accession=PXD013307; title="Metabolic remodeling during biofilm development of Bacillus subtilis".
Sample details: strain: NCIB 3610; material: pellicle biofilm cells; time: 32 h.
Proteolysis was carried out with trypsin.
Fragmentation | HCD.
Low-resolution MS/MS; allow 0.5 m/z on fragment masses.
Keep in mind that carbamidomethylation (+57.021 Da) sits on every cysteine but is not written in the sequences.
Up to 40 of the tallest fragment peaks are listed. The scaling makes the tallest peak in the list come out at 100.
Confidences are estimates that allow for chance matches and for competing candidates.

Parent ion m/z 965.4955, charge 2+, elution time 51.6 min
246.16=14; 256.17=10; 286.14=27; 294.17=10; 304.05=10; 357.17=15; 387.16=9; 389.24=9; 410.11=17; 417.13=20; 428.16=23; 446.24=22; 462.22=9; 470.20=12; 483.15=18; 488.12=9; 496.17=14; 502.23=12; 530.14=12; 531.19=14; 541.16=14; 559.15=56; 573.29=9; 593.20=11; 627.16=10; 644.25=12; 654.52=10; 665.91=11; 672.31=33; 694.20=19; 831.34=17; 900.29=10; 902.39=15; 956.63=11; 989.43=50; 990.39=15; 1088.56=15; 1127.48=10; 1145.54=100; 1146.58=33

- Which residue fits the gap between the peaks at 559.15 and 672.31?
  For a gap of 113.16, the match is leucine or isoleucine (L/I), with residue mass 113.08.

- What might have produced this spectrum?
  AAIGDMILGVSAHTMSEVK, 99%

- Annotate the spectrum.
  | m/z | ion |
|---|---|
| 1145.54 | y11 |
| 559.15 | b6 |
| 989.43 | y9 |
| 1146.58 | y11 iso1 |
| 672.31 | b7 |
| 428.16 | b5 |
| 694.20 | y6 |
| 410.11 | b5-H2O |
| 831.34 | y7 |
| 1088.56 | y10 |
| 357.17 | y3-H2O |
| 990.39 | y9 iso1 |
| 902.39 | y8 |
| 246.16 | y2 |
| 531.19 | a6 |
| 541.16 | b6-H2O |
| 644.25 | a7 |
| 956.63 | precursor-H2O(2+) |
| 593.20 | y5 |
| 1127.48 | y11-H2O |
| 256.17 | b3 |
| 573.29 | y11(2+) |
| 462.22 | y4 |

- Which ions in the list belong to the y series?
  y2, y4, y5, y6, y7, y8, y9, y10 and y11.

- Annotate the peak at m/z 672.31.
  The annotation at m/z 672.31 is b7, which stands for the first 7 residues (AAIGDMI), charge 1+.

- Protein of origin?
  Thiamine-phosphate synthase (thiE, P39594), residues 107 to 125.

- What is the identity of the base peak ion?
  Ion: y11. m/z: 1145.54. Corresponds to the last 11 residues (GVSAHTMSEVK), charge 1+.